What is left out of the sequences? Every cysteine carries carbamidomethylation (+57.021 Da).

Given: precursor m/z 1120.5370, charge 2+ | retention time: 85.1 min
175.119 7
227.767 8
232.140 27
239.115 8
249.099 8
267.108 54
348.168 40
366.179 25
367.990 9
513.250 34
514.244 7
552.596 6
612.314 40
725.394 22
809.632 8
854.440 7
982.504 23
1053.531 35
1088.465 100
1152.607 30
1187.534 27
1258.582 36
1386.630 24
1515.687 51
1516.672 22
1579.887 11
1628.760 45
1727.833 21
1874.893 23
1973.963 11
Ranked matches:
* HEVFVIEQAVPEAEEWDGR (very strong, 99%)
PTMs: none
Elemental formula: C100H146N26O33
Error: +2.2 ppm
Intensity explained: 91%
Backbone bonds with an ion: 11 of 18
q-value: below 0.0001
Protein match: GCN5-related N-acetyltransferase (Pden_2843, A1B5Y3)
Species: Paracoccus denitrificans
Observed mass: 2239.059 Da
Fragment assignments:
175.119  y1
232.140  y2
239.115  a2
249.099  b2-H2O
267.108  b2
348.168  b3-H2O
366.179  b3
513.250  b4
612.314  b5
725.394  b6
854.440  b7
982.504  b8
1053.531  b9
1088.465  y9
1152.607  b10
1187.534  y10
1258.582  y11
1386.630  y12
1515.687  y13
1628.760  y14
1727.833  y15
1874.893  y16
1973.963  y17

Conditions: This sample is of Paracoccus denitrificans PD1222 origin. The sample: strain: PD1222; material: cells; time: mid-exponential phase; extract: SDS lysate, tryptic peptides (SP3). Protease used: trypsin. The measurements were made on Q Exactive.